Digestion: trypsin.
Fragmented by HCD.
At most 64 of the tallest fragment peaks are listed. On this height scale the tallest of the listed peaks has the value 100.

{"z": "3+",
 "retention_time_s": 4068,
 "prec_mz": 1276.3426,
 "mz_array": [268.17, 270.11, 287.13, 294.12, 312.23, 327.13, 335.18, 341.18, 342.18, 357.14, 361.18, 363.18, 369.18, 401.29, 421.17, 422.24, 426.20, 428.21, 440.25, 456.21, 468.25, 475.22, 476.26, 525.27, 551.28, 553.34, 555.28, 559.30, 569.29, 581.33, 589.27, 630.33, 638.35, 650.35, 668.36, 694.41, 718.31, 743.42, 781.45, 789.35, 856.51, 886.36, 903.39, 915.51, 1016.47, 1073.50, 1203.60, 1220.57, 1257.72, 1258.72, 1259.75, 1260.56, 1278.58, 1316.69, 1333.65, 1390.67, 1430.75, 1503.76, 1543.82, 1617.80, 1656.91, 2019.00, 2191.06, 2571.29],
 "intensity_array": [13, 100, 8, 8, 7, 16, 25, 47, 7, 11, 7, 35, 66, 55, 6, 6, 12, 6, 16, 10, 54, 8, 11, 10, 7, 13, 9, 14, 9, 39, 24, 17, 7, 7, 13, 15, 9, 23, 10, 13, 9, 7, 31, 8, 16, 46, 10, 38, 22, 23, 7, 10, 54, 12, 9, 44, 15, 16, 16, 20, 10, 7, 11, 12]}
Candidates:
1. LSPGDVVIIPAGHPVAITASSNLNLLGFGINAENNE(cam)R (prob. 0.70)
Ion assignments:
361.18  y2
475.22  y3
589.27  y4
718.31  y5
789.35  y6
903.39  y7
1016.47  y8
1073.50  y9
1220.57  y10
1390.67  y12
1503.76  y13
1617.80  y14
2019.00  y18
2191.06  y20
2571.29  y24
569.29  b6
668.36  b7
781.45  b8
886.36  y7-NH3
1260.56  y11-NH3
551.28  b6-H2O
650.35  b7-H2O
268.17  internal PVA
270.11  internal PGD
312.23  internal VVI
357.14  internal SPGD
363.18  internal PAGH
369.18  internal PGDV
428.21  internal INAE
468.25  internal PGDVV
553.34  internal PVAITA
559.30  internal PAGHPV
581.33  internal PGDVVI